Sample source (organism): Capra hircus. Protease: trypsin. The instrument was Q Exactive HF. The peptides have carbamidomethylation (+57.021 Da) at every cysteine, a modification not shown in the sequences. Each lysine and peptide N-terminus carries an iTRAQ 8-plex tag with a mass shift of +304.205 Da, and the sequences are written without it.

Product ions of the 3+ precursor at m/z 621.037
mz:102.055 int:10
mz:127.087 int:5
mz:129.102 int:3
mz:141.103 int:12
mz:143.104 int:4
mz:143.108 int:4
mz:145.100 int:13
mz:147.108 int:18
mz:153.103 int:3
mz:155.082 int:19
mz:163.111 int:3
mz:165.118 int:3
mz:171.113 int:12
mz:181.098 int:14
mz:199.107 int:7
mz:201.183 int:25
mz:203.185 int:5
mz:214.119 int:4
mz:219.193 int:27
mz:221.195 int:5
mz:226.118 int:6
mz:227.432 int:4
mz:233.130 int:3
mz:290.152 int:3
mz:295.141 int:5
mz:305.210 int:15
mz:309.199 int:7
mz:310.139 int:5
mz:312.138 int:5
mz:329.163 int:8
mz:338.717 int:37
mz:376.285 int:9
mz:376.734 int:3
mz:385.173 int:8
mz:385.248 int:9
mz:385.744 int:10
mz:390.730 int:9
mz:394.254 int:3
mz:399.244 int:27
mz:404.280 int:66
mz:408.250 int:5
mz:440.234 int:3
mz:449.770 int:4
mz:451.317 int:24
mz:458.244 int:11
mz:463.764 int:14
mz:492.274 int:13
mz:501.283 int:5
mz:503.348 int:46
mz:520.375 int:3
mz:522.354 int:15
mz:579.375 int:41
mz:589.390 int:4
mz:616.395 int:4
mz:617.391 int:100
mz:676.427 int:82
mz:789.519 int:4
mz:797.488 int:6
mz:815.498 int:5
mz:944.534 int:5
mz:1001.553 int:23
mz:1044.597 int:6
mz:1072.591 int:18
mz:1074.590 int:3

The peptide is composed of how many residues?
13 residues long.

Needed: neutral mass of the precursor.
1860.089 Da, calculated as (m/z − 1.00728) × 3.

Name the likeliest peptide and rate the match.
VVNPTEGALPGAK (prob. 99%)

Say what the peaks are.
102.055 → Imm-E
127.087 → internal-PG-CO
155.082 → internal-PG
171.113 → internal-PT-CO
181.098 → internal-PT-H2O
199.107 → internal-PT
214.119 → internal-VN
226.118 → internal-PGA
305.210 → whole tag
338.717 → y4^2
376.285 → a1
385.173 → internal-PTEG
404.280 → b1
451.317 → y1
503.348 → b2
522.354 → y2
579.375 → y3
589.390 → a3
617.391 → b3
676.427 → y4
815.498 → b5
944.534 → b6
1001.553 → b7
1044.597 → a8
1072.591 → b8

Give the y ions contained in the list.
y1, y2, y3 and y4.

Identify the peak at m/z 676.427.
Ion: y4. m/z: 676.427. Corresponds to the last 4 residues (PGAK), charge 1+.

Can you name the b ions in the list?
b1, b2, b3, b5, b6, b7 and b8.

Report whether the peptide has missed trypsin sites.
None present.